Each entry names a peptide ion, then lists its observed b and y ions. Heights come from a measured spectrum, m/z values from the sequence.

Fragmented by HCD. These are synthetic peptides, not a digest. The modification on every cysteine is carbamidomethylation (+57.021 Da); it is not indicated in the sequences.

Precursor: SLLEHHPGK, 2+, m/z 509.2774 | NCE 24
147.11 10 y1
201.12 58 b2
204.13 8 y2
288.16 2 y5++
301.19 100 y3
314.21 20 b3
352.68 2 y6++
409.22 85 y7++
436.22 6 b8++
438.25 24 y4
443.25 8 b4
465.76 14 y8++
575.30 33 y5
580.31 21 b5
704.35 51 y6
717.37 77 b6
814.42 2 b7
817.43 71 y7
871.44 6 b8

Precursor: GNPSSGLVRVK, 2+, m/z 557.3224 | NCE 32
147.11 2 y1
172.07 9 b2
269.12 1 b3
356.16 1 b4
379.75 2 y7++
402.28 3 y3
423.26 3 y8++
471.79 100 y9++
501.35 6 y4
528.81 2 y10++
614.43 3 y5
671.46 12 y6
758.49 20 y7
845.52 16 y8
942.57 14 y9

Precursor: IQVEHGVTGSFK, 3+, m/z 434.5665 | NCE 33
147.11 48 y1
242.15 23 b2
270.14 1 y5++
294.18 31 y2
304.16 4 b5++
332.67 3 b6++
341.22 3 b3
381.21 12 y3
416.72 100 y8++
438.23 24 y4
470.26 1 b4
481.24 14 y9++
530.77 19 y10++
539.28 56 y5
578.29 2 b11++
594.80 7 y11++
638.35 17 y6
664.34 4 b6
695.37 96 y7
763.41 1 b7
832.43 34 y8
961.47 18 y9
1060.54 2 y10

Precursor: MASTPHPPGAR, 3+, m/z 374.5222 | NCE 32
175.12 5 y1
200.62 2 y4++
203.08 4 b2
249.15 12 y5++
303.18 2 y3
317.67 7 y6++
366.20 10 y7++
400.23 18 y4
460.24 2 y9++
495.76 4 y10++
497.28 100 y5
634.34 9 y6
731.39 15 y7

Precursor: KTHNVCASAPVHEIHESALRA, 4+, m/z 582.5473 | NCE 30
230.15 1 b2
241.13 3 b4++
246.16 1 y2
290.66 8 b5++
367.21 3 b3
370.68 16 b6++
388.20 1 y10+++
392.21 12 y7++
406.20 18 b7++
430.28 4 y4
448.75 7 y8++
449.71 21 b8++
453.58 42 y12+++
477.26 8 y13+++
477.90 3 b13+++
481.25 4 b4
485.23 16 b9++
506.27 4 y14+++
513.27 3 y9++
517.31 12 y5
529.95 3 y15+++
533.76 3 b10++
561.28 4 b15+++
580.32 7 b5
581.80 51 y10++
583.29 49 b11++
604.29 4 b16+++
616.31 3 y17+++
631.34 11 y11++
646.35 13 y6
679.86 100 y12++
700.01 7 y19+++
715.38 17 y13++
733.70 4 y20+++
740.35 3 b6
758.90 30 y14++
772.89 4 b14++
783.41 13 y7
794.42 24 y15++
811.39 4 b7
874.43 9 y16++
896.49 8 y8
898.42 4 b8
969.46 7 b9
1025.54 7 y9
1162.60 3 y10

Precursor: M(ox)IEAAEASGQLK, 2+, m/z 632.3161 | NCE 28
147.11 6 y1
260.20 7 y2
261.13 72 b2
388.26 2 y3
390.17 50 b3
445.28 11 y4
461.21 19 b4
532.24 6 b5
532.31 17 y5
603.35 30 y6
661.29 4 b6
732.39 34 y7
803.43 48 y8
819.36 1 b8
874.46 67 y9
1003.51 100 y10
1116.59 7 y11

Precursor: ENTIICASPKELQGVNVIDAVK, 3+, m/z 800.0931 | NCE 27
147.11 6 y1
244.09 14 b2
246.18 4 y2
317.22 10 y3
345.14 27 b3
432.25 9 y4
458.22 12 b4
545.33 9 y5
571.31 3 b5
644.40 4 y6
706.91 3 y13++
731.34 1 b6
742.87 1 b13++
755.44 32 y14++
758.44 17 y7
798.95 21 y15++
834.47 22 y16++
857.51 4 y8
914.49 100 y17++
971.03 98 y18++
1027.57 22 y19++
1042.59 10 y10
1078.09 17 y20++
1155.67 7 y11
1243.60 1 b11
1284.72 5 y12
1356.68 2 b12
1412.81 1 y13
1509.86 6 y14
1596.90 1 y15

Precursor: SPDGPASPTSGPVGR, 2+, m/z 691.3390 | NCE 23
175.12 2 y1
185.09 6 b2
232.14 13 y2
300.12 16 b3
357.14 23 b4
428.26 5 y4
454.19 1 b5
485.28 11 y5
513.27 19 y11++
525.23 21 b6
541.78 22 y12++
572.32 5 y6
599.30 13 y13++
612.26 49 b7
647.82 23 y14++
770.42 100 y8
810.36 4 b9
857.45 39 y9
897.39 5 b10
928.48 6 y10
954.42 3 b11
1025.54 27 y11
1082.56 13 y12
1150.54 6 b13
1197.59 10 y13
1207.56 1 b14

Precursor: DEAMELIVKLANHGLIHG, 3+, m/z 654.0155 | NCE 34
213.10 51 y2
245.08 100 b2
316.11 60 b3
317.18 3 y6++
326.18 10 y3
439.27 2 y4
447.15 5 b4
466.26 4 y9++
496.29 10 y5
530.31 14 y10++
576.20 5 b5
579.84 16 y11++
633.35 7 y6
636.38 16 y12++
689.28 3 b6
692.92 16 y13++
747.39 7 y7
757.45 15 y14++
818.43 13 y8
822.97 11 y15++
858.48 12 y16++
931.51 14 y9
1059.61 12 y10
1158.67 7 y11
1271.76 2 y12

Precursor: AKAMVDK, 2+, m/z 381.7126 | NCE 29
147.11 30 y1
200.14 16 b2
262.14 50 y2
271.18 5 b3
346.19 19 y6++
361.21 29 y3
402.22 2 b4
492.25 19 y4
501.29 1 b5
563.29 100 y5
616.31 1 b6
691.38 6 y6

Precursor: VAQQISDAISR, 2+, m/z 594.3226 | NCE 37
171.11 20 b2
175.12 56 y1
262.15 12 y2
299.17 18 b3
375.24 8 y3
427.23 4 b4
446.27 52 y4
561.30 17 y5
648.33 100 y6
761.42 66 y7
889.47 54 y8
1017.53 15 y9
1088.57 6 y10

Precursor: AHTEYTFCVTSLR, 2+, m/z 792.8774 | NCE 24
175.12 6 y1
209.10 100 b2
310.15 16 b3
375.24 5 y3
439.19 16 b4
476.28 6 y4
602.26 16 b5
703.30 5 b6
735.38 18 y6
757.36 32 y12++
882.45 18 y7
983.50 29 y8
1146.56 36 y9
1275.60 40 y10
1376.65 97 y11

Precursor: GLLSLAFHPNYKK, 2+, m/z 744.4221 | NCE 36
147.11 34 y1
171.11 28 b2
275.21 15 y2
284.20 25 b3
371.23 15 b4
438.27 5 y3
552.31 6 y4
649.37 100 y5
786.43 18 y6
933.49 18 y7
1004.53 36 y8
1117.62 14 y9
1204.65 27 y10